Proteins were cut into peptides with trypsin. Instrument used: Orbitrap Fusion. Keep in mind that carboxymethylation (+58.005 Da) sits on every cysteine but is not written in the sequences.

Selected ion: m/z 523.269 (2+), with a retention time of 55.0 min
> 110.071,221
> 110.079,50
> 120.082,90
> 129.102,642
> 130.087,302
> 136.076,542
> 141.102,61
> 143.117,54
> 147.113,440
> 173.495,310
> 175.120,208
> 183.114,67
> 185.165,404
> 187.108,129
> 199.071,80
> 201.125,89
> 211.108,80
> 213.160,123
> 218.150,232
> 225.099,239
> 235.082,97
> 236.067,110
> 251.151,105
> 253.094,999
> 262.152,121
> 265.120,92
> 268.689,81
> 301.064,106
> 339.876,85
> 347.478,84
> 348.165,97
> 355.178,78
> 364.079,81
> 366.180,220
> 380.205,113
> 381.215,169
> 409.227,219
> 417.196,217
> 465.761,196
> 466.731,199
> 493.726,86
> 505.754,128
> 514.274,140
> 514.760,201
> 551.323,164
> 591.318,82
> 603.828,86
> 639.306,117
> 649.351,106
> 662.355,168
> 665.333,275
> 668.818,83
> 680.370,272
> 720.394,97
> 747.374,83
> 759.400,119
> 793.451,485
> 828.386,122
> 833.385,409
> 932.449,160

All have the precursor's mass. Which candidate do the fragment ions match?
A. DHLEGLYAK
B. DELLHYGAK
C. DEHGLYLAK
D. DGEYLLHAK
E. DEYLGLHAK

The answer is A, DHLEGLYAK. Matches among the b and y ions: 11 for A, 4 for B, 4 for C, 4 for D and 4 for E.

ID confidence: almost certain, 99%
Assigned peaks:
110.071  H immonium
129.102  y1-H2O+
130.087  y1-NH3+
136.076  Y immonium
147.113  y1+
201.125  y2-NH3+
218.150  y2+
225.099  a2+
235.082  b2-H2O+
251.151  int. HL
253.094  b2+
348.165  b3-H2O+
366.180  b3+
381.215  y3+
465.761  y8++
514.274  parent-H2O++
514.760  parent-NH3++
551.323  y5+
662.355  y6-H2O+
665.333  b6+
680.370  y6+
793.451  y7+
828.386  b7+